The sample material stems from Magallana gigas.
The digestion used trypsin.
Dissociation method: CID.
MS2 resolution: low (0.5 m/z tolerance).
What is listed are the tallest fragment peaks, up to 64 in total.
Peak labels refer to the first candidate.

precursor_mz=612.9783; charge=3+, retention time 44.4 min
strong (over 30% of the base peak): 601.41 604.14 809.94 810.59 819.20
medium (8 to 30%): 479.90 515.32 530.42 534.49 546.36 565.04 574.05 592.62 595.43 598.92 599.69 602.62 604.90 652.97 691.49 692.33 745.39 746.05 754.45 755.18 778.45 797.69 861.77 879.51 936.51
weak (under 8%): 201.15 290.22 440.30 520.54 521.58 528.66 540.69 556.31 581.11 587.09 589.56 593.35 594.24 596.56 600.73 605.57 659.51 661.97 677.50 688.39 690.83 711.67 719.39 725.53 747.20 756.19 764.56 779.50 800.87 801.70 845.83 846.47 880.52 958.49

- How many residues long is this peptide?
  A total of 16 residues.

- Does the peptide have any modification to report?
  Modifications to report: none.

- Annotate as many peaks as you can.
  b2 201.15, y8 2+ 440.30, b8 2+ 479.90, b5 515.32, y4 520.54, b9 2+ 530.42, y14 3+ 546.36, b10-H2O 2+ 565.04, b10 2+ 574.05, y11-H2O 2+ 652.97, b12 2+ 659.51, y11 2+ 661.97, y6 691.49, y6 13C 692.33, y13-H2O 2+ 745.39, y13 2+ 754.45, b14 2+ 764.56, y7 778.45, y7 13C 779.50, y14-H2O 2+ 809.94, y14 2+ 819.20, y8 879.51, y8 13C 880.52, b8 958.49

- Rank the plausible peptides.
  SLENAKWETSGNPIYK (high)

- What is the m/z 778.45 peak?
  m/z: 778.45 | Ion: y7 | Description: the last 7 residues (SGNPIYK), charge 1+

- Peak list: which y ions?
  y4, y6, y7, y8, y11, y13 and y14.